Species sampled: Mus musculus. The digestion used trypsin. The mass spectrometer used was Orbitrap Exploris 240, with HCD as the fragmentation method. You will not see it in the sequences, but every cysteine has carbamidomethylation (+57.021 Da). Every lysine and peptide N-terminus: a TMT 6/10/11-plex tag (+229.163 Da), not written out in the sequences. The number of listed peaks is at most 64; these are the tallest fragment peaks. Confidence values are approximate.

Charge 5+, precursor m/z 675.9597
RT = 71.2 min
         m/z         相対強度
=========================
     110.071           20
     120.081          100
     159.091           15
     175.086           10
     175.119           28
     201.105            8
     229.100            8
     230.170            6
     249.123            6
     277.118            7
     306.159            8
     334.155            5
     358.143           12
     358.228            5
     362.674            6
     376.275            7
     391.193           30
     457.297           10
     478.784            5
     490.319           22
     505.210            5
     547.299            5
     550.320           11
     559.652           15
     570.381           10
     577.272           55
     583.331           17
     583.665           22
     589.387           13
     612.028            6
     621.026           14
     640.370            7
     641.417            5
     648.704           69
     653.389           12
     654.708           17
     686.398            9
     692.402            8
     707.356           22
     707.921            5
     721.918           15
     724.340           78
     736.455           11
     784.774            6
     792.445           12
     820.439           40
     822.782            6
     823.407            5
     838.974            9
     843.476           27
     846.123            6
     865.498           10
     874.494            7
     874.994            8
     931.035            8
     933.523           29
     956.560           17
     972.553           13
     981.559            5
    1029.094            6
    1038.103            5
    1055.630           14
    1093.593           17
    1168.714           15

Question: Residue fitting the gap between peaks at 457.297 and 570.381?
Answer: Taking the difference yields 113.084, in agreement with leucine or isoleucine (L/I), residue mass 113.084.

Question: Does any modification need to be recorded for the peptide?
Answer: No.

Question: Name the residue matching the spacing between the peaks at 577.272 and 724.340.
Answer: The gap amounts to 147.068; the matching residue is phenylalanine (F) at residue mass 147.068.

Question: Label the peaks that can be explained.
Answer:
mz,ion
175.119,y1
391.193,y3
577.272,y4
724.340,y5
362.674,y5 2+
823.407,y6
358.228,b1
457.297,b2
570.381,b3
641.417,b4
843.476,b6
956.560,b7
1055.630,b8
1168.714,b9
653.389,b10 2+
721.918,b11 2+
838.974,b13 2+
559.652,b13 3+
874.494,b14 2+
583.331,b14 3+
931.035,b15 2+
621.026,b15 3+
981.559,b16 2+
654.708,b16 3+
1038.103,b17 2+
692.402,b17 3+
822.782,b20 3+
972.553,b16-H2O 2+
1029.094,b17-H2O 2+
249.123,internal FE-CO
277.118,internal FE
306.159,internal FW-CO
334.155,internal FW
110.071,imm H
120.081,imm F
159.091,imm W
230.170,whole tag
583.665,b14 3+ isotope
874.994,b14 2+ isotope

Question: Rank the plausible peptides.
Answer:
- QVIASDLVLHHPHALTLFEDSVFWTDR, probability 0.99
Likely interfering peptide: AFDSGIIPMEFVNK, charge 3, m/z 676.04; its peaks: y1 376.275, y2 490.319, y3 589.387, b5 707.356, y4 736.455, b6 820.439, y5 865.498, b7 933.523, y7 1093.593